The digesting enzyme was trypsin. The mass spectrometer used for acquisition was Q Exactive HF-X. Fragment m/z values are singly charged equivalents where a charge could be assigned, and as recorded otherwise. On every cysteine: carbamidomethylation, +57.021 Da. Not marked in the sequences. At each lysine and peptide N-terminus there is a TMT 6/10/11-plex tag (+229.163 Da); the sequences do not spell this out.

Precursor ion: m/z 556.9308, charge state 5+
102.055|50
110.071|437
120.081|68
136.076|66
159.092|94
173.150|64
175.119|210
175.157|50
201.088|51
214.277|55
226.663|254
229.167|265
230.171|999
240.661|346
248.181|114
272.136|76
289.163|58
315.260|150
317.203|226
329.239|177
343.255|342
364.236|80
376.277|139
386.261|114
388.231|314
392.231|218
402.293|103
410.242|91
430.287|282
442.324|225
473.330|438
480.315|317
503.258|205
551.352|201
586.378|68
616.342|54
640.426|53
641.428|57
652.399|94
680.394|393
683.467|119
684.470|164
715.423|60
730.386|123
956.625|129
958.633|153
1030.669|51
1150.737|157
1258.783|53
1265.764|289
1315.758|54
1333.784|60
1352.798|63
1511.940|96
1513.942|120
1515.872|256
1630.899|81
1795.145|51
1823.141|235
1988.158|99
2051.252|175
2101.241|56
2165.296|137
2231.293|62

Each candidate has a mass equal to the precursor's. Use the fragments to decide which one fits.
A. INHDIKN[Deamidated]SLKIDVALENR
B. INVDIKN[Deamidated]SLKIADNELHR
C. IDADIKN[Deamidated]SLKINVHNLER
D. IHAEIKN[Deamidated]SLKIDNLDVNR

D: IHAEIKN[Deamidated]SLKIDNLDVNR.

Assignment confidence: 99%
Assigned peaks:
230.171 whole tag
110.071 H immonium
680.394 b4
240.661 b2^2+
343.255 b1
480.315 b2
388.231 y3
1265.764 b7
1515.872 y11
1823.141 b10
175.119 y1
503.258 y4
551.352 b3
2051.252 b12
1150.737 b6
315.260 a1
2165.296 b13
730.386 y6
1988.158 y13
652.399 a4
1630.899 y12
272.136 y2-NH3
586.378 int. IKN[Deamidated]
1352.798 b8
715.423 int. EIKN[Deamidated]
289.163 y2
2101.241 y14
616.342 y5
1315.758 y9
1795.145 a10
201.088 int. AE
102.055 E immonium